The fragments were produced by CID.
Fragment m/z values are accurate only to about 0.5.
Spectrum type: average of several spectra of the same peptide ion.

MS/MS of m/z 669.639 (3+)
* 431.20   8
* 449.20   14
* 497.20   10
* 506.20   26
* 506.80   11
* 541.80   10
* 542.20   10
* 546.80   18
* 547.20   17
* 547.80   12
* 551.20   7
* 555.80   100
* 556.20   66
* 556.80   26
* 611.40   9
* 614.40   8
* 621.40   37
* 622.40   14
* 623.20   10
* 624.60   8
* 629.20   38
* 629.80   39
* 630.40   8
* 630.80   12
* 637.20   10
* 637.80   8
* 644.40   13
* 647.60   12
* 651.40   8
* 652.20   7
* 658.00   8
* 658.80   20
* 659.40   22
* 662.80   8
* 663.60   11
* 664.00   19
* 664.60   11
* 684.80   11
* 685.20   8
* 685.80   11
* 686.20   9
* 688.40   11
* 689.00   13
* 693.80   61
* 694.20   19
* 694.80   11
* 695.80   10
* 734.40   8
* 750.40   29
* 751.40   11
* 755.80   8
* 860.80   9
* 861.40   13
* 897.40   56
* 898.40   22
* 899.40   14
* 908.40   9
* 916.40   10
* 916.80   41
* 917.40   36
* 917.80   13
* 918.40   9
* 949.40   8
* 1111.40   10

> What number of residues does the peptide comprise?
Its length is 17 residues.

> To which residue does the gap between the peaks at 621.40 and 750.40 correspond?
Gap: 129.00 | Match: glutamate (E) | Residue mass: 129.04

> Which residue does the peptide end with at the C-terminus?
That is arginine (R).

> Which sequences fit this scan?
THHSAAEYNVFEGM[Oxidation]ELR
Probability correct: 0.99

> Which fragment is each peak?
449.20: b8 2+ or y7 2+, 506.20: b9 2+ or a5, 555.80: y9 2+ or b10 2+, 621.40: y5, 622.40: y5 13C, 629.20: b11 2+, 664.00: parent-H2O 3+, 693.80: b12 2+, 734.40: b7, 750.40: y6, 751.40: y6 13C, 897.40: y7 or b8, 916.80: b16 2+

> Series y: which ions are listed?
y5 and y6.

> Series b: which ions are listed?
b7, b11, b12 and b16.

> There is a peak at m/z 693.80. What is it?
The peak at m/z 693.80 is the ion b12 2+, which here means the first 12 residues (THHSAAEYNVFE), charge 2+.